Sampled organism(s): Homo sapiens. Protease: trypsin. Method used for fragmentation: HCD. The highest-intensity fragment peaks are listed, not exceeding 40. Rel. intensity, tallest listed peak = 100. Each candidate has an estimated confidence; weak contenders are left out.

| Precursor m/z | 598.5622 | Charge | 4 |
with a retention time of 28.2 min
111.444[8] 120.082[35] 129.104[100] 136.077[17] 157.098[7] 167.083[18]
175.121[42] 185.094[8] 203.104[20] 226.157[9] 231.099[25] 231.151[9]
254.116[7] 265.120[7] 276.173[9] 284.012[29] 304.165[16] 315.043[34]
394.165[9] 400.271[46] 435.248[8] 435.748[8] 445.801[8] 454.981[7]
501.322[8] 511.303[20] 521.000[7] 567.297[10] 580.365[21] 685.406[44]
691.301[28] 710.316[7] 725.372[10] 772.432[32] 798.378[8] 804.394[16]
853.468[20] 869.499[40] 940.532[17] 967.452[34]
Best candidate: KFSGFSAKPNNSGEAPSSPTPKR 99%
Modified residues: none
Matched intensity: 48%
From protein: DNA ligase 3 (LIG3, P49916)
Location: 225-247
Species: Homo sapiens
Order taken from the database: K1-F2, S3-F5, S6-A7, P9-E14, S18-P19, P21-K22
Assigned peaks: F immonium at 120.082, PS-CO internal at 157.098, PS-H2O internal at 167.083, y1 at 175.121, PS internal at 185.094, KP internal at 226.157, b2 at 276.173, y3 at 400.271, y8^2+ at 435.248, y8^2+ 13C at 435.748, y4 at 501.322, b5 at 567.297, y5-H2O at 580.365, y6 at 685.406, b7 at 725.372, y7 at 772.432, b8 at 853.468, y8 at 869.499, y9 at 940.532